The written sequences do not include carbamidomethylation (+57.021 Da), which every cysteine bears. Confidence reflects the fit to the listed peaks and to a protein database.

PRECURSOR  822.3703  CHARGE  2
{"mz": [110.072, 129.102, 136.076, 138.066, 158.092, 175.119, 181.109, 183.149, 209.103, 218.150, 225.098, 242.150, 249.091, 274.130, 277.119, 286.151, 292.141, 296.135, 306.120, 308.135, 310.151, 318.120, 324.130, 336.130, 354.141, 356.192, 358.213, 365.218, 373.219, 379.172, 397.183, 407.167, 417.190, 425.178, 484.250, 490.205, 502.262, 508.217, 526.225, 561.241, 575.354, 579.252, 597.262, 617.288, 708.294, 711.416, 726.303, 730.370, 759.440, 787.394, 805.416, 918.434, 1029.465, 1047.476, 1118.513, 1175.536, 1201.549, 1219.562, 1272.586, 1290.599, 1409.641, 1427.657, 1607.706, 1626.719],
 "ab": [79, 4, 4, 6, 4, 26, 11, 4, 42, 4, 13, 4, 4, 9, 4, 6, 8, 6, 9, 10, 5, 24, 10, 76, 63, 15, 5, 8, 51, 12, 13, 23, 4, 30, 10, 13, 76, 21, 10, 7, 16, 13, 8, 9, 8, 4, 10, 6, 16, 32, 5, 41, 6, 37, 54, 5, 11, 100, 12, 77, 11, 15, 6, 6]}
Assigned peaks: [(175.119, "y1"), (373.219, "y3"), (502.262, "y4"), (617.288, "y5"), (730.370, "y6"), (787.394, "y7"), (918.434, "y8"), (1047.476, "y9"), (1118.513, "y10"), (1219.562, "y11"), (1290.599, "y12"), (1427.657, "y13"), (354.141, "b3"), (425.178, "b4"), (526.225, "b5"), (597.262, "b6"), (726.303, "b7"), (158.092, "y1-NH3"), (356.192, "y3-NH3"), (484.250, "y4-H2O"), (1029.465, "y9-H2O"), (1201.549, "y11-H2O"), (1272.586, "y12-H2O"), (1409.641, "y13-H2O"), (336.130, "b3-H2O"), (407.167, "b4-H2O"), (508.217, "b5-H2O"), (579.252, "b6-H2O"), (708.294, "b7-H2O"), (397.183, "a4"), (181.109, "internal-HA-CO"), (209.103, "internal-HA"), (225.098, "internal-SH"), (292.141, "internal-HAT-H2O"), (296.135, "internal-SHA"), (310.151, "internal-HAT"), (110.072, "H immonium")]
Proposed sequence: ESHATAEMGLDEPTR
Confidence: near certain
Modifications: none
Error: +0.2 ppm
Backbone bonds with an ion: 12 of 14
Order not fixed by the main ion series: E1-S2, P13-T14

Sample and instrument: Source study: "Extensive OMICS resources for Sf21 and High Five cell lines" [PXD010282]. Species in the dataset: Spodoptera frugiperda and Trichoplusia ni. The sample: strain: Sf21; material: cells; extract: tryptic peptides, high pH reversed-phase prefractionated; method: MaxQuant Andromeda peak list, HCD FTMS. The peptides come from proteins digested with trypsin. Peaks come from MaxQuant's processed lists, in which most multiply charged fragments are given as 1+.